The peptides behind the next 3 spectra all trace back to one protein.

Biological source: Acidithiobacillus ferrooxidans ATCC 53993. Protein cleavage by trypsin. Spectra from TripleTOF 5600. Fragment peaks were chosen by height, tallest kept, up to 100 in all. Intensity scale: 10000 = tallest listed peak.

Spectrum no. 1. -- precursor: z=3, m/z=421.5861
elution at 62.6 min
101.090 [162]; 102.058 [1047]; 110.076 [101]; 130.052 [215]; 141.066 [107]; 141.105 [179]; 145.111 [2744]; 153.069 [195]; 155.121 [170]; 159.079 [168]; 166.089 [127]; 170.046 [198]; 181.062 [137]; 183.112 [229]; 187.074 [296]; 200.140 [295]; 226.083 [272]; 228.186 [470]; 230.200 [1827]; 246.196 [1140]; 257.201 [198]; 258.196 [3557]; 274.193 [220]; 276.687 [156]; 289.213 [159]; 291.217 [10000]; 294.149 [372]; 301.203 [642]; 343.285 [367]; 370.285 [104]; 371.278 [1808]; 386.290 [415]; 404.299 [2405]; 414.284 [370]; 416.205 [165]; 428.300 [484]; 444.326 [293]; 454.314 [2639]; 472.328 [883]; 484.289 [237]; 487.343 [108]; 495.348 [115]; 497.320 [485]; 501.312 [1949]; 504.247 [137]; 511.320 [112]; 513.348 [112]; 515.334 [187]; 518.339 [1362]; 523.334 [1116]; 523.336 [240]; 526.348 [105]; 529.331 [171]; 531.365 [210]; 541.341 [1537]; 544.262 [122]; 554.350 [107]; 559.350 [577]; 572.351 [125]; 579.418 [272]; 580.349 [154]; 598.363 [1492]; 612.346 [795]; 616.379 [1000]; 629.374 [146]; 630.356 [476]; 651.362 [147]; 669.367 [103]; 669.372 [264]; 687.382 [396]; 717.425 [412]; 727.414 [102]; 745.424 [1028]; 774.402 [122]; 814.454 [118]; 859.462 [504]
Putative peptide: [iTRAQ4plex]-LLTSGENIK[iTRAQ4plex] [99%]
Fragment annotation: 291.22 is y1 +K[iTRAQ4plex] | 404.30 is y2 +I | 518.34 is y3 +N | 258.20 is b1 +[iTRAQ4plex]-L | 371.28 is b2 +L | 472.33 is b3 +T | 559.35 is b4 +S | 616.38 is b5 +G | 745.42 is b6 +E | 859.46 is b7 +N | 274.19 is y1-NH3 | 386.29 is y2-H2O | 501.31 is y3-NH3 | 629.37 is y4-H2O | 630.36 is y4-NH3 | 687.38 is y5-NH3 | 774.40 is y6-NH3 | 454.31 is b3-H2O | 541.34 is b4-H2O | 598.36 is b5-H2O | 727.41 is b6-H2O | 230.20 is a1 | 343.29 is a2 | 444.33 is a3 | 531.37 is a4 | 717.43 is a6 | 145.11 is cleaved tag

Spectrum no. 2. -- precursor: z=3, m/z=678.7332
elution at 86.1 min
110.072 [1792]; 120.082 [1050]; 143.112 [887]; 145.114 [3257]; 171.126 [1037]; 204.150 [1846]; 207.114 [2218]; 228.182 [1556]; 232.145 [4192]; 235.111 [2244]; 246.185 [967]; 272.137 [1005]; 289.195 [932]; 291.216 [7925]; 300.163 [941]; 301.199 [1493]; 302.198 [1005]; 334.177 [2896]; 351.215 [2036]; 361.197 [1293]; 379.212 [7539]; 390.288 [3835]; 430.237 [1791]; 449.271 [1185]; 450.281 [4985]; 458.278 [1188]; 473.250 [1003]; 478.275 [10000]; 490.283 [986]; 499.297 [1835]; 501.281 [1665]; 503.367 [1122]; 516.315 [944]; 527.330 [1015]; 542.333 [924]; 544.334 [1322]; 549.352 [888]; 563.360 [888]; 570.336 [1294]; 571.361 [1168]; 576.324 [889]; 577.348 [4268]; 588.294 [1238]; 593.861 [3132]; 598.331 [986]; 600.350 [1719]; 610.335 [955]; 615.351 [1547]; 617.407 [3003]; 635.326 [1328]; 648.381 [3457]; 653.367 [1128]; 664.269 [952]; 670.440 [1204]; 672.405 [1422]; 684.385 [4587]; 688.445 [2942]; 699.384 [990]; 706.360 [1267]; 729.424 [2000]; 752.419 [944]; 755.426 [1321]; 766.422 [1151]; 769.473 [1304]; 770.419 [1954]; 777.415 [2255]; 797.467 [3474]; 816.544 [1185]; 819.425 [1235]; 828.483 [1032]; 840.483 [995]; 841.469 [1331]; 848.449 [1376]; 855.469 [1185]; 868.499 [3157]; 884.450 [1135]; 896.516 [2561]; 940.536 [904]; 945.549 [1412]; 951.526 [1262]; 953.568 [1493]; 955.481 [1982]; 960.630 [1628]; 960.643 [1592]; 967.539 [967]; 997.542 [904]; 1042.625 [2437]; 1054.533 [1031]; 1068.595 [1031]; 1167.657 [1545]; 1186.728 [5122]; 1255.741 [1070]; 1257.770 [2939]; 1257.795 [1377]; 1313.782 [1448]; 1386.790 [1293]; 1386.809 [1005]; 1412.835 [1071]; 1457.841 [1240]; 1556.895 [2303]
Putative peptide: [iTRAQ4plex]-SFVVAEAPEK[iTRAQ4plex]ANLVK[iTRAQ4plex] [99%]
Fragment annotation: 291.22 is y1 +K[iTRAQ4plex] | 390.29 is y2 +V | 503.37 is y3 +L | 617.41 is y4 +N | 688.45 is y5 +A | 960.64 is y6 +K[iTRAQ4plex] | 1186.73 is y8 +PE | 1257.77 is y9 +A | 1386.81 is y10 +E | 1457.84 is y11 +A | 729.42 is y11²⁺ | 1556.90 is y12 +V | 232.15 is b1 +[iTRAQ4plex]-S | 379.21 is b2 +F | 478.28 is b3 +V | 577.35 is b4 +V | 648.38 is b5 +A | 777.42 is b6 +E | 848.45 is b7 +A | 766.42 is b12²⁺ | 361.20 is b2-H2O | 204.15 is a1 | 351.22 is a2 | 450.28 is a3 | 549.35 is a4 | 499.30 is int PEK[iTRAQ4plex] | 570.34 is int APEK[iTRAQ4plex] | 120.08 is Imm-F

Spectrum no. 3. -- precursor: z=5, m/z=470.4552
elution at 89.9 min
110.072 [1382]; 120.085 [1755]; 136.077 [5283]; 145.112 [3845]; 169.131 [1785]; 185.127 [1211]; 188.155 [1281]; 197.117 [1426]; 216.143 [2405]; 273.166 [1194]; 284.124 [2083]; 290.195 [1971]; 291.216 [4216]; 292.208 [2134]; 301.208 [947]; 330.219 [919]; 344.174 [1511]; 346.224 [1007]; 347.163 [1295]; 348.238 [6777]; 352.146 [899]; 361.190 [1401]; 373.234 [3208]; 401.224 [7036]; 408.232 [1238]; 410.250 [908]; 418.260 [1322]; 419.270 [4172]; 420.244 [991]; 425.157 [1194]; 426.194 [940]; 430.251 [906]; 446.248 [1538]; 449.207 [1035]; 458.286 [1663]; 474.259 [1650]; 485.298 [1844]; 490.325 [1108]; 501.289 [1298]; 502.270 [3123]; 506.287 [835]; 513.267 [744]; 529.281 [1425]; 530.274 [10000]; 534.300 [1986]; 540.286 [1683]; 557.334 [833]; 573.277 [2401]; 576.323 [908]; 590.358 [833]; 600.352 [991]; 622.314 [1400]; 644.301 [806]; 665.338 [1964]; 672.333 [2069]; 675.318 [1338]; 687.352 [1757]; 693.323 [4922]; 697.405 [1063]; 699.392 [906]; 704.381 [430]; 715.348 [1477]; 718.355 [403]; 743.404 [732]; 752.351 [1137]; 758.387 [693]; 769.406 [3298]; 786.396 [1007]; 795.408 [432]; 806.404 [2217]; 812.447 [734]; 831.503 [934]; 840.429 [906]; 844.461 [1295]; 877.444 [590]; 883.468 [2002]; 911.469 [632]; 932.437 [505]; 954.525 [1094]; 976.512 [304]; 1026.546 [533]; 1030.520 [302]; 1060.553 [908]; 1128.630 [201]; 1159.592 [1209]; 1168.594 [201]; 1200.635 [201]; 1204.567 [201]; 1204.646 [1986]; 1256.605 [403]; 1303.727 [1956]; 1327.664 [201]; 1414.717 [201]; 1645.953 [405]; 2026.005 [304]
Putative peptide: [iTRAQ4plex]-AGQEYLAAPVFGRPDAAAAGK[iTRAQ4plex] [99%]
Fragment annotation: 291.22 is y1 +K[iTRAQ4plex] | 348.24 is y2 +G | 419.27 is y3 +A | 844.46 is y8 | 1204.65 is y11 +FGR | 1303.73 is y12 +V | 216.14 is b1 +[iTRAQ4plex]-A | 273.17 is b2 +G | 401.22 is b3 +Q | 530.27 is b4 +E | 693.32 is b5 +Y | 806.40 is b6 +L | 877.44 is b7 +A | 675.32 is b5-H2O | 188.16 is a1 | 373.23 is a3 | 502.27 is a4 | 284.12 is int PDA | 426.19 is int PDAAA | 136.08 is Imm-Y

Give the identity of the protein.
NAD(P)-dependent oxidoreductase (DN052_07925, A0A2W1KPB3).

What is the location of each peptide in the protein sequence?
LLTSGENIK (19-27), AGQEYLAAPVFGRPDAAAAGK (110-130), SFVVAEAPEKANLVK (156-170).

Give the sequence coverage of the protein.
Coverage = 45/293 residues = 15%.